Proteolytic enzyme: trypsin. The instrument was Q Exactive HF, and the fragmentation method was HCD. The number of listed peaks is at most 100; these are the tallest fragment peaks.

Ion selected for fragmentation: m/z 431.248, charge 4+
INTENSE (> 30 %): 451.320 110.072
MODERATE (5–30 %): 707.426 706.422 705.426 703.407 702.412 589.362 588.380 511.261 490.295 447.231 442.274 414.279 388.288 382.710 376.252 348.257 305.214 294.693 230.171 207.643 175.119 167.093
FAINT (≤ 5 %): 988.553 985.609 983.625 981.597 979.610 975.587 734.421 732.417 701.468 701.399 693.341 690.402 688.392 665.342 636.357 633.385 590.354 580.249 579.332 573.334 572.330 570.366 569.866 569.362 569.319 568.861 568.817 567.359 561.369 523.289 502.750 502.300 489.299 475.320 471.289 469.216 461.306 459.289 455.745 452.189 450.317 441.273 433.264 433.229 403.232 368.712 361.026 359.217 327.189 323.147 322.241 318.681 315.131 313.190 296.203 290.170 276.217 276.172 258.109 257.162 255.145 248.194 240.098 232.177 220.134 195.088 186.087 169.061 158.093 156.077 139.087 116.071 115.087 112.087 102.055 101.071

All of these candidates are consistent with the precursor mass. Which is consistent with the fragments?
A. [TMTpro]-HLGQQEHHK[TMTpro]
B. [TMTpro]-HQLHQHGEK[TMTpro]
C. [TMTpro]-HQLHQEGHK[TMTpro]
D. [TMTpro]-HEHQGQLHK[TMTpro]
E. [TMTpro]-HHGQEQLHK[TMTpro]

[TMTpro]-HHGQEQLHK[TMTpro], candidate E. The number of matched b and y ions is 4 for A, 2 for B, 4 for C, 7 for D and 13 for E.

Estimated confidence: 0.99
Annotation: Imm-Q at 101.07; Imm-E at 102.06; Imm-H at 110.07; GQ-CO internal at 158.09; HG-CO internal at 167.09; GQ internal at 186.09; HG internal at 195.09; QE-H2O internal at 240.10; QE internal at 258.11; b(2)²⁺ at 290.17; y(2)²⁺ at 294.69; cleaved tag at 305.21; GQE internal at 315.13; b(3)²⁺ at 318.68; HGQ internal at 323.15; b(4)²⁺ at 382.71; a(1) at 414.28; b(1) at 442.27; b(5)²⁺ at 447.23; y(1) at 451.32; HGQE internal at 452.19; b(6)-NH3²⁺ at 502.75; b(6)²⁺ at 511.26; y(2)-H2O at 570.37; y(7)²⁺ at 572.33; b(2) at 579.33; y(2) at 588.38; b(3) at 636.36; y(3) at 701.47